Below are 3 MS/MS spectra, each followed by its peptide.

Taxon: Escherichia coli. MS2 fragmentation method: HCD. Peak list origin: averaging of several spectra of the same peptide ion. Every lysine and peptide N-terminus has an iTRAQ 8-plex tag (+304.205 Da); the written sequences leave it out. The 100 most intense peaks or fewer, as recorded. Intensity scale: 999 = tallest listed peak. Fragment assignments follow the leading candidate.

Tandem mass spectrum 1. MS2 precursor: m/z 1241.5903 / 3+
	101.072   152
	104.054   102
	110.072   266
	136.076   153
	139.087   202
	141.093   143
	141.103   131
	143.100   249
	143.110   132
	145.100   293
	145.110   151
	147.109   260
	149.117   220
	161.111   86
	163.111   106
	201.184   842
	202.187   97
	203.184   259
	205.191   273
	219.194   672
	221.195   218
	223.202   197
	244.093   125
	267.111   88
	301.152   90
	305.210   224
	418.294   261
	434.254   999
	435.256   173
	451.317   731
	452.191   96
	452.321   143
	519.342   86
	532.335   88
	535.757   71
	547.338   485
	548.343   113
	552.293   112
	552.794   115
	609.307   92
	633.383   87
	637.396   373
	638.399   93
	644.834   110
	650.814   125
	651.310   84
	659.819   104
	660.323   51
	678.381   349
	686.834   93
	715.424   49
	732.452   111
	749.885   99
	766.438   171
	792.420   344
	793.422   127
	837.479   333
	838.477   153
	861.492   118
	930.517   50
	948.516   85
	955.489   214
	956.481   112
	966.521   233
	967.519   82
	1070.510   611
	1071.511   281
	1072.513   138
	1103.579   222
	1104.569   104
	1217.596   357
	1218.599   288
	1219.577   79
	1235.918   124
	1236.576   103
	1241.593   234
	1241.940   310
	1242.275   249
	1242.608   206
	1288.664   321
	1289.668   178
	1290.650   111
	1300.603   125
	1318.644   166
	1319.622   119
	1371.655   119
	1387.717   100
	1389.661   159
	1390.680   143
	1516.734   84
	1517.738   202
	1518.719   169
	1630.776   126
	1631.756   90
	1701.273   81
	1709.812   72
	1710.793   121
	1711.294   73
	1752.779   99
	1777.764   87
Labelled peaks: 451.317 = y1 +K | 637.396 = y2 +W | 766.438 = y3 +E | 837.479 = y4 +A | 966.521 = y5 +E | 1103.579 = y6 +H | 552.293 = y6++ | 609.307 = y7++ +N | 1288.664 = y8 +A | 644.834 = y8++ | 1387.717 = y9 +V | 434.254 = b1 +E | 547.338 = b2 +L | 678.381 = b3 +M | 792.420 = b4 +N | 955.489 = b5 +Y | 1070.510 = b6 +D | 1217.596 = b7 +F | 1318.644 = b8 +T | 1389.661 = b9 +A | 1517.738 = b10 +Q | 948.516 = y5-H2O | 749.885 = y10-NH3++ | 1300.603 = b8-H2O | 1371.655 = b9-H2O | 1631.756 = b11-NH3 | 519.342 = a2 | 1235.918 = precursor-NH3+++ | 1241.593 = precursor+++ | 244.093 = internal DQ | 267.111 = internal HE | 301.152 = internal TAQ | 452.191 = internal ANHE | 101.072 = immonium Q | 104.054 = immonium M | 110.072 = immonium H | 136.076 = immonium Y | 305.210 = tag ion | 435.256 = b1 isotope | 452.321 = y1 isotope | 548.343 = b2 isotope | 552.794 = y6++ isotope | 638.399 = y2 isotope | 793.422 = b4 isotope | 838.477 = y4 isotope | 956.481 = b5 isotope | 967.519 = y5 isotope | 1071.511 = b6 isotope | 1072.513 = b6 2nd isotope | 1104.569 = y6 isotope | 1218.599 = b7 isotope | 1241.940 = precursor+++ isotope | 1242.275 = precursor+++ 2nd isotope | 1242.608 = precursor+++ 3rd isotope | 1289.668 = y8 isotope | 1290.650 = y8 2nd isotope | 1390.680 = b9 isotope | 1518.719 = b10 isotope
Putative peptide: ELMNYDFTAQMEN[+0.9840]SLDQVANHEAEWK
Certainty: very strong
Modifications: deamidation on N13

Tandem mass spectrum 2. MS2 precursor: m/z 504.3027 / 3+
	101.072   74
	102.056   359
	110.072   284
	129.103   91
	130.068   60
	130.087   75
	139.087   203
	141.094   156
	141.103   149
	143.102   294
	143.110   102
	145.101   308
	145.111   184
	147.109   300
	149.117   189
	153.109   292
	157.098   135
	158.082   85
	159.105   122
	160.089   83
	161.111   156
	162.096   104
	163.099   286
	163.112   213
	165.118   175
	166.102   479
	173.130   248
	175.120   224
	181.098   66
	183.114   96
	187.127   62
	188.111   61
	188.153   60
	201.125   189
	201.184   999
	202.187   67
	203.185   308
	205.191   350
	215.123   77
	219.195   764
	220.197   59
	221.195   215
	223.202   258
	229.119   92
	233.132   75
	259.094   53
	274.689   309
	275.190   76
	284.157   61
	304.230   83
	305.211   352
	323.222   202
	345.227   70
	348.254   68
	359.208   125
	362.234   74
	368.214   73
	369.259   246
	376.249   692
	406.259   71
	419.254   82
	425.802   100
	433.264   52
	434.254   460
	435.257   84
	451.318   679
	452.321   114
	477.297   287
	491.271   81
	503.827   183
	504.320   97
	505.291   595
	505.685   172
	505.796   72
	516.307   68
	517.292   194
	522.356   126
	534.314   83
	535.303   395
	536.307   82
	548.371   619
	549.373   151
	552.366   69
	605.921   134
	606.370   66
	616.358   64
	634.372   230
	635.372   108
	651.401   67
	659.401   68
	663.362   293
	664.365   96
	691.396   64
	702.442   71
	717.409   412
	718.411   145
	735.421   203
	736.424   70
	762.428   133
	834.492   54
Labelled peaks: 451.318 = y1 +K | 548.371 = y2 +P | 274.689 = y2++ | 434.254 = b1 +E | 535.303 = b2 +T | 634.372 = b3 +V | 735.421 = b4 +T | 834.492 = b5 +V | 659.401 = y3-H2O | 517.292 = b2-H2O | 616.358 = b3-H2O | 717.409 = b4-H2O | 406.259 = a1 | 606.370 = a3 | 102.056 = immonium E | 305.211 = tag ion | 275.190 = y2++ isotope | 435.257 = b1 isotope | 452.321 = y1 isotope | 536.307 = b2 isotope | 549.373 = y2 isotope | 635.372 = b3 isotope | 718.411 = b4-H2O isotope | 736.424 = b4 isotope
Putative peptide: ETVTVEPK
Certainty: very strong
Modifications: only the fixed ones

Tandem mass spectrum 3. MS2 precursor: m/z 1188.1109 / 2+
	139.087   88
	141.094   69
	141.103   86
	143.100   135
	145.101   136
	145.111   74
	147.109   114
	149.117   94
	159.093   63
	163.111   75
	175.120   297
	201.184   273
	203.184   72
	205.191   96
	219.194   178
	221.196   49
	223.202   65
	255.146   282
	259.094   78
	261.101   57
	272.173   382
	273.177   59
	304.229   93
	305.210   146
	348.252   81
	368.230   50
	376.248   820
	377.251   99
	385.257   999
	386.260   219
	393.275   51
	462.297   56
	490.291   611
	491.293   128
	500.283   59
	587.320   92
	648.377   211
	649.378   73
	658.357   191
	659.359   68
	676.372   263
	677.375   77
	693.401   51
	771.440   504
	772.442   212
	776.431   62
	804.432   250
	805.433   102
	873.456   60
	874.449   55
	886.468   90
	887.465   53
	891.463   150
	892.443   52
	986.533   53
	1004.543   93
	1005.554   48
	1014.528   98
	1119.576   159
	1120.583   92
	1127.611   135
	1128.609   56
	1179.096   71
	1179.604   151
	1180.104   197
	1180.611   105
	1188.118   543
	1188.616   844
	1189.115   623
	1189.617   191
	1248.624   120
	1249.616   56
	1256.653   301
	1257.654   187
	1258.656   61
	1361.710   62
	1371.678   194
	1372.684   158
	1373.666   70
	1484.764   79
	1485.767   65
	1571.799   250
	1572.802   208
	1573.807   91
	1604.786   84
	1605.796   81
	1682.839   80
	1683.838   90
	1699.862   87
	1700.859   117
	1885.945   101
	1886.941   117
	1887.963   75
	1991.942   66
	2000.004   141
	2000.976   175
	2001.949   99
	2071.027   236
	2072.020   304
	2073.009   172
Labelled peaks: 175.120 = y1 +R | 272.173 = y2 +P | 385.257 = y3 +L | 500.283 = y4 +D | 587.320 = y5 +S | 658.357 = y6 +A | 771.440 = y7 +I | 886.468 = y8 +D | 1014.528 = y9 +Q | 1127.611 = y10 +L | 1256.653 = y11 +E | 1371.678 = y12 +D | 1484.764 = y13 +I | 1571.799 = y14 +S | 1699.862 = y15 +Q | 1885.945 = y16 +W | 2000.004 = y17 +N | 376.248 = b1 +A | 490.291 = b2 +N | 676.372 = b3 +W | 804.432 = b4 +Q | 891.463 = b5 +S | 1004.543 = b6 +I | 1119.576 = b7 +D | 1248.624 = b8 +E | 1361.710 = b9 +L | 1604.786 = b11 +QD | 255.146 = y2-NH3 | 368.230 = y3-NH3 | 1682.839 = y15-NH3 | 873.456 = b5-H2O | 874.449 = b5-NH3 | 986.533 = b6-H2O | 1700.859 = b12-NH3 | 348.252 = a1 | 462.297 = a2 | 648.377 = a3 | 776.431 = a4 | 1179.096 = precursor-H2O++ | 1179.604 = precursor-NH3++ | 1188.118 = precursor++ | 159.093 = immonium W | 305.210 = tag ion | 273.177 = y2 isotope | 377.251 = b1 isotope | 386.260 = y3 isotope | 491.293 = b2 isotope | 649.378 = a3 isotope | 659.359 = y6 isotope | 677.375 = b3 isotope | 772.442 = y7 isotope | 805.433 = b4 isotope | 887.465 = y8 isotope | 1005.554 = b6 isotope | 1120.583 = b7 isotope | 1128.609 = y10 isotope | 1180.104 = precursor-NH3++ isotope | 1180.611 = precursor-NH3++ 2nd isotope | 1188.616 = precursor++ isotope | 1189.115 = precursor++ 2nd isotope | 1189.617 = precursor++ 3rd isotope | 1249.616 = b8 isotope | 1257.654 = y11 isotope | 1258.656 = y11 2nd isotope | 1372.684 = y12 isotope | 1373.666 = y12 2nd isotope | 1485.767 = y13 isotope | 1572.802 = y14 isotope | 1573.807 = y14 2nd isotope | 1605.796 = b11 isotope | 1683.838 = y15-NH3 isotope | 1886.941 = y16 isotope | 1887.963 = y16 2nd isotope | 2000.976 = y17 isotope | 2001.949 = y17 2nd isotope
Putative peptide: ANWQSIDELQDIASDLPR
Certainty: very strong
Modifications: only the fixed ones